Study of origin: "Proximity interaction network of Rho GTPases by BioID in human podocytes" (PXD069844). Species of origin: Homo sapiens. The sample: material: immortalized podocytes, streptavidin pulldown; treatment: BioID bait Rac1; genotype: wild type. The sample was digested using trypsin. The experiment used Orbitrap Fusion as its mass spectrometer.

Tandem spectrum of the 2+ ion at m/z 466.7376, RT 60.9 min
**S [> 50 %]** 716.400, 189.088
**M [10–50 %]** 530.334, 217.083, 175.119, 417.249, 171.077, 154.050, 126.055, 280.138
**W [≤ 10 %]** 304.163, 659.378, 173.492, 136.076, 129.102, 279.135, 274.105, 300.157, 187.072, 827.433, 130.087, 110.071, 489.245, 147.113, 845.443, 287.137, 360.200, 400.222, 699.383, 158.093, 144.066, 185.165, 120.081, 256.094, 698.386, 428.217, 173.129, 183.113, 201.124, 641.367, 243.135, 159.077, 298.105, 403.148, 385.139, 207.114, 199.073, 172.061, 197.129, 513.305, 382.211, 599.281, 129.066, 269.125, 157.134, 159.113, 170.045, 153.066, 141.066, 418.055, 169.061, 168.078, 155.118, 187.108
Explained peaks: 175.119 y1 +R | 304.163 y2 +E | 417.249 y3 +L | 530.334 y4 +L | 659.378 y5 +E | 716.400 y6 +G | 845.443 y7 +E | 217.083 b2 +SE | 274.105 b3 +G | 403.148 b4 +E | 158.093 y1-NH3 | 287.137 y2-NH3 | 400.222 y3-NH3 | 513.305 y4-NH3 | 641.367 y5-H2O | 698.386 y6-H2O | 827.433 y7-H2O | 199.073 b2-H2O | 256.094 b3-H2O | 385.139 b4-H2O | 189.088 a2 | 159.077 internal EG-CO | 169.061 internal EG-H2O | 187.072 internal EG | 243.135 internal EL | 300.157 internal GEL
Ranked matches:
1) SEGELLER (prob. 0.99)
Modifications: none
Chemical formula: C38H65N11O16
Theoretical neutral mass: 931.4611 Da
Share of listed intensity explained: 70%
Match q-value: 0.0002
Protein match: SH3 and PX domain-containing protein 2B (SH3PXD2B, A1X283)
Position in protein: 532-539
Measured neutral mass: 931.461 Da
Order taken from the database: none